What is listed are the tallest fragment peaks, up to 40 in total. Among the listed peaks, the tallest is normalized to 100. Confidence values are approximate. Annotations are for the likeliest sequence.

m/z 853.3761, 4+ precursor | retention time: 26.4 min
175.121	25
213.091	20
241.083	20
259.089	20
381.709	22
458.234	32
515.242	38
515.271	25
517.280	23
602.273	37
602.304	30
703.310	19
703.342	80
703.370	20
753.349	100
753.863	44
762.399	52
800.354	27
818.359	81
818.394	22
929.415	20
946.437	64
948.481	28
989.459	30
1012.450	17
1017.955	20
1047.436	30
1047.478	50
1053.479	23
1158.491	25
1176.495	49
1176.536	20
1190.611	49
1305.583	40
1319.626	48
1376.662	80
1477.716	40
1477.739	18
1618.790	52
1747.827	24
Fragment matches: 175.121: y1 +R | 458.234: y4 +GPE | 703.342: y7 +TSG | 818.359: y8 +D | 946.437: y9 +Q | 1047.478: y10 +T | 1176.495: y11 +E | 762.399: b4 | 381.709: b4^2 | 948.481: b6 +GE | 1190.611: b8 +LE | 1319.626: b9 +E | 1376.662: b10 +G | 753.349: b11^2 +E | 1618.790: b12 +L | 1747.827: b13 +E | 989.459: b15^2 +DD | 1017.955: b16^2 +G | 1053.479: b17^2 +A | 800.354: y8-18 | 515.242: y10-18^2 | 1158.491: y11-18
Plausible peptides:
#1 [+304.2054]-GREDGELEEGELEDDGAEETQDTSGGPER (99%)
Modified residues: an iTRAQ 8-plex tag on the N-terminus; Formula: C128[13C]7H212N39[15N]O63; Calculated monoisotopic mass: 3409.4820 Da; Cleavages seen: 18 of 28; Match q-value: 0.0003; Precursor neutral mass: 3409.475 Da; Residues the ladder does not order: G1-D4, G5-E6, L7-E8, T23-G25, G26-E28

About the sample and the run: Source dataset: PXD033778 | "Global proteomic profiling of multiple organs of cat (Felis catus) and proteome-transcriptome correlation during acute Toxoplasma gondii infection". Sample from Felis catus. The sample: time: 7 days post-infection. The digesting enzyme was trypsin. Recorded on TripleTOF 5600.